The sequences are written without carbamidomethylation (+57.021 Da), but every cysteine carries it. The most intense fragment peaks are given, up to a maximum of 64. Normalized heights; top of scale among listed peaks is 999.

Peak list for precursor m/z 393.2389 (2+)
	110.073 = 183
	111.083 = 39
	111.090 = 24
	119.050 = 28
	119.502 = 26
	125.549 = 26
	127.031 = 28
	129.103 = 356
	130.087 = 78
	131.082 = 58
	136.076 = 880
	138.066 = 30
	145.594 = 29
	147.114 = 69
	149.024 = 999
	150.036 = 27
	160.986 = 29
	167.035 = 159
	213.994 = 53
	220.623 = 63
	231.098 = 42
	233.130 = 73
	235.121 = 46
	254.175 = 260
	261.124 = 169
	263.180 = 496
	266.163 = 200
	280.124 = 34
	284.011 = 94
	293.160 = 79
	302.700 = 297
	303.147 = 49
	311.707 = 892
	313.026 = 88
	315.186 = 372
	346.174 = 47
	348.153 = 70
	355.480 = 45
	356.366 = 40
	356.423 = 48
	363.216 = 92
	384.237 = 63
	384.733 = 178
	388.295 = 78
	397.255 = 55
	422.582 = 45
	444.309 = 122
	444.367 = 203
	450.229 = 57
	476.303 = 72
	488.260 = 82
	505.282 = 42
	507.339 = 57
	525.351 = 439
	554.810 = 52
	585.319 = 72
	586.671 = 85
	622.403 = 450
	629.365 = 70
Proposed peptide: YPHKIK, medium, 75%
Peak assignments:
	110.073 = 183 [H immonium]
	111.083 = 39 [unassigned]
	111.090 = 24 [unassigned]
	119.050 = 28 [unassigned]
	119.502 = 26 [unassigned]
	125.549 = 26 [unassigned]
	127.031 = 28 [unassigned]
	129.103 = 356 [y1-H2O]
	130.087 = 78 [y1-NH3]
	131.082 = 58 [unassigned]
	136.076 = 880 [Y immonium]
	138.066 = 30 [unassigned]
	145.594 = 29 [unassigned]
	147.114 = 69 [y1]
	149.024 = 999 [unassigned]
	150.036 = 27 [unassigned]
	160.986 = 29 [unassigned]
	167.035 = 159 [unassigned]
	213.994 = 53 [unassigned]
	220.623 = 63 [unassigned]
	231.098 = 42 [unassigned]
	233.130 = 73 [a2]
	235.121 = 46 [internal PH]
	254.175 = 260 [unassigned]
	261.124 = 169 [b2]
	263.180 = 496 [y4++]
	266.163 = 200 [internal HK]
	280.124 = 34 [unassigned]
	284.011 = 94 [unassigned]
	293.160 = 79 [unassigned]
	302.700 = 297 [unassigned]
	303.147 = 49 [unassigned]
	311.707 = 892 [y5++]
	313.026 = 88 [unassigned]
	315.186 = 372 [unassigned]
	346.174 = 47 [unassigned]
	348.153 = 70 [unassigned]
	355.480 = 45 [unassigned]
	356.366 = 40 [unassigned]
	356.423 = 48 [unassigned]
	363.216 = 92 [internal PHK]
	384.237 = 63 [prec-H2O++]
	384.733 = 178 [unassigned]
	388.295 = 78 [y3]
	397.255 = 55 [unassigned]
	422.582 = 45 [unassigned]
	444.309 = 122 [unassigned]
	444.367 = 203 [unassigned]
	450.229 = 57 [unassigned]
	476.303 = 72 [internal PHKI]
	488.260 = 82 [unassigned]
	505.282 = 42 [unassigned]
	507.339 = 57 [y4-H2O]
	525.351 = 439 [y4]
	554.810 = 52 [unassigned]
	585.319 = 72 [unassigned]
	586.671 = 85 [unassigned]
	622.403 = 450 [y5]
	629.365 = 70 [unassigned]

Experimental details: Derived from Homo sapiens. For digestion, trypsin was used. The fragmentation method was HCD.